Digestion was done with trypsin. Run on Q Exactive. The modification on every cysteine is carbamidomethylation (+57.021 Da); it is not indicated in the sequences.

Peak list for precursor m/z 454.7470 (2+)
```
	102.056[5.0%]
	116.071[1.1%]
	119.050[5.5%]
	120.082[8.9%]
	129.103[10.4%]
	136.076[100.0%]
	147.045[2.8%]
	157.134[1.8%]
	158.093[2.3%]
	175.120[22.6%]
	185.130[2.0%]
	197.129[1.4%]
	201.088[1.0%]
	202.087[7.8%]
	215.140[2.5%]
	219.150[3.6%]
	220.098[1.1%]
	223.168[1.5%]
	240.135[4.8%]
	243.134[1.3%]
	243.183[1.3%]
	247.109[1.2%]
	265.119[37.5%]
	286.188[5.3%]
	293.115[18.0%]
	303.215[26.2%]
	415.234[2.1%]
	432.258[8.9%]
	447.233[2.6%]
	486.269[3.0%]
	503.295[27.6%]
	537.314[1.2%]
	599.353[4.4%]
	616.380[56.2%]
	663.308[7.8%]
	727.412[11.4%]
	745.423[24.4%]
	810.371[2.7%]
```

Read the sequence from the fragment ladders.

The 2+ precursor ion, m/z 454.7470, has neutral mass 907.479 Da.

y series | from C-terminus | start H2O + H+ (19.018):
y1 175.120: +156.102 = R
y2 303.215: +128.095 = K
y3 432.258: +129.043 = E
y4 503.295: +71.037 = A
y5 616.380: +113.085 = L/I
y6 745.423: +129.043 = E
Mass difference, last y ion to MH+: 163.06 = Y

We match the spectrum to YELAEKR, calculated mass 907.476 Da. Caveat: nothing in these steps tells L from I.

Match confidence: 0.99
Matched peaks:
| m/z | ion |
|---|---|
| 102.056 | Imm-E |
| 136.076 | Imm-Y |
| 157.134 | int. LA-CO |
| 158.093 | y1-NH3+ |
| 175.120 | y1+ |
| 185.130 | int. LA |
| 201.088 | int. AE |
| 215.140 | int. EL-CO |
| 243.134 | int. EL |
| 265.119 | a2+ |
| 286.188 | y2-NH3+ |
| 293.115 | b2+ |
| 303.215 | y2+ |
| 415.234 | y3-NH3+ |
| 432.258 | y3+ |
| 486.269 | y4-NH3+ |
| 503.295 | y4+ |
| 599.353 | y5-NH3+ |
| 616.380 | y5+ |
| 727.412 | y6-H2O+ |
| 745.423 | y6+ |